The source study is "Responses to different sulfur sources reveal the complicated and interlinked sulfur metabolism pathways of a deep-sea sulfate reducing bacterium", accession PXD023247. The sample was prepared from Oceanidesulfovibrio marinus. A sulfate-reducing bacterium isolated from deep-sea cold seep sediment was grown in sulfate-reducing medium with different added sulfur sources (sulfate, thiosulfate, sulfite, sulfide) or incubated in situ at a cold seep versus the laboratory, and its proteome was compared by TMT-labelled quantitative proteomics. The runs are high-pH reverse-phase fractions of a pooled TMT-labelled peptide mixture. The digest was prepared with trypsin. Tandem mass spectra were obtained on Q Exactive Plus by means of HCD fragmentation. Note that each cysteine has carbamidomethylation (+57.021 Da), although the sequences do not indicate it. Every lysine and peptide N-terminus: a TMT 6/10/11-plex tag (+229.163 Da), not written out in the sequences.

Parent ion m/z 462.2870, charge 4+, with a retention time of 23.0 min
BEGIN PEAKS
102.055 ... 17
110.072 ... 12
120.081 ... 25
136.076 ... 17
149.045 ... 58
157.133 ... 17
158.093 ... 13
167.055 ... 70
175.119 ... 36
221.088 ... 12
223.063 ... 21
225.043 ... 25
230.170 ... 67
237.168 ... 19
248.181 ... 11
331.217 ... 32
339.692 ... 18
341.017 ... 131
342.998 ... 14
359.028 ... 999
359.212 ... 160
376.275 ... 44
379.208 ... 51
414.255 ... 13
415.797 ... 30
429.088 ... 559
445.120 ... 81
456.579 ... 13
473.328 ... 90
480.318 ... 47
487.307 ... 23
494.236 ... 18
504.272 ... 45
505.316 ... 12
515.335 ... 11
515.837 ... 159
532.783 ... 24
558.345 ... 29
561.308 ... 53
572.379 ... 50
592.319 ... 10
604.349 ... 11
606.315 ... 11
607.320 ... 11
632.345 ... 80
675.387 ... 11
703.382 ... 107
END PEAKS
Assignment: TTEAAIAEKPK
How sure: 0.99
Not ruled out: none close
Theoretical neutral mass: 1845.1180 Da; Precursor mass error: +0.5 ppm; Matched intensity: 26%; Bonds covered: 9 of 10; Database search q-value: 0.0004; From protein: Chaperonin GroEL (groL, A0A6P1ZMB9); Taxon: Oceanidesulfovibrio marinus; Measured neutral mass: 1845.119 Da; Order not fixed by the main ion series: T2-E3
Matched peaks:
102.055: immonium E
230.170: tag ion
237.168: y2++
331.217: b1
376.275: y1
414.255: b2-H2O
415.797: y3++
473.328: y2
480.318: y4++
515.837: y5++
558.345: internal-AEK
561.308: b3
572.379: y6++
604.349: a4
632.345: b4
675.387: a5
703.382: b5